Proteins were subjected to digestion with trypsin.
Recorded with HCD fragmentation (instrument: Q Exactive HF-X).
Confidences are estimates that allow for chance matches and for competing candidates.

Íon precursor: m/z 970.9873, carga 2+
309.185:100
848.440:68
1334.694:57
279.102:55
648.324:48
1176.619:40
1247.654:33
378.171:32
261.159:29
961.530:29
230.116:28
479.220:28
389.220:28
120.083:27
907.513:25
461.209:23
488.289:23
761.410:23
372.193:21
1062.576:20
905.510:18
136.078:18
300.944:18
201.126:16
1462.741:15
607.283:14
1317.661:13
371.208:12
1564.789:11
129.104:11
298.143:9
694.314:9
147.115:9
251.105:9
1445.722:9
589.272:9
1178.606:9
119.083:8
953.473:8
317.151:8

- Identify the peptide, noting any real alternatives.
  YDVTQSANTLSLC(cam)VQNK [0.99]

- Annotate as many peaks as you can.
  129.104: y1-H2O
136.078: immonium Y
147.115: y1
201.126: int VT
230.116: int TQ
251.105: a2
261.159: y2
279.102: b2
317.151: int TQS
371.208: y3-H2O
372.193: y3-NH3
378.171: b3
389.220: y3
461.209: b4-H2O
479.220: b4
488.289: y4
589.272: b5-H2O
607.283: b5
648.324: y5
694.314: b6
761.410: y6
848.440: y7
961.530: y8
1062.576: y9
1176.619: y10
1247.654: y11
1317.661: y12-NH3
1334.694: y12
1445.722: y13-NH3
1462.741: y13